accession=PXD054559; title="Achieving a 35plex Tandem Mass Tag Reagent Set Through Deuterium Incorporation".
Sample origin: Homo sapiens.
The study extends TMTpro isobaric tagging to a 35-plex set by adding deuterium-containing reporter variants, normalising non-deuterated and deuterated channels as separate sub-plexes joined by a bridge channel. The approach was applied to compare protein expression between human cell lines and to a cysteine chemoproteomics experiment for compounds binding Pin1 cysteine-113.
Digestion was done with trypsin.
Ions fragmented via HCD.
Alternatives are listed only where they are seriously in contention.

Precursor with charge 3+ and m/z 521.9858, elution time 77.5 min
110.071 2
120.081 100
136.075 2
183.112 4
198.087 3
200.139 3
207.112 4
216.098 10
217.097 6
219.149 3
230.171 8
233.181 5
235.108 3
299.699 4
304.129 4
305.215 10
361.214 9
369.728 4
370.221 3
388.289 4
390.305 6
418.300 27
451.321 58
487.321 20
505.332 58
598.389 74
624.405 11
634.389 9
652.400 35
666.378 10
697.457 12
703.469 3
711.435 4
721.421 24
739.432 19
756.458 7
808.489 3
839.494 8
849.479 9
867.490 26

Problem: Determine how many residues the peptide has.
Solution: The peptide is 8 residues long.

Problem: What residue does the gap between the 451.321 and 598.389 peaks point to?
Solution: Subtraction gives 147.068, which matches the residue mass of phenylalanine (F) (147.068).

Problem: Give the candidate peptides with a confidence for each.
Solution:
1. [TMTpro]-LSFSQVFK[TMTpro] (confident)

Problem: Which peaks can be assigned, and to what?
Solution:
- 451.321: y1
- 598.389: y2
- 299.699: y2²⁺
- 697.457: y3
- 418.300: b1
- 505.332: b2
- 652.400: b3
- 739.432: b4
- 867.490: b5
- 808.489: y4-NH3
- 487.321: b2-H2O
- 634.389: b3-H2O
- 721.421: b4-H2O
- 849.479: b5-H2O
- 390.305: a1
- 624.405: a3
- 711.435: a4
- 839.494: a5
- 198.087: internal-SQ-H2O
- 207.112: internal-SF-CO
- 216.098: internal-SQ
- 217.097: internal-SF-H2O
- 235.108: internal-SF
- 120.081: immonium F
- 305.215: intact tag

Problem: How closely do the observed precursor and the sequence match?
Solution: Error in ppm: +2.4 (calculated m/z 521.9845).

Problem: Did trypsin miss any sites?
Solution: No missed cleavages.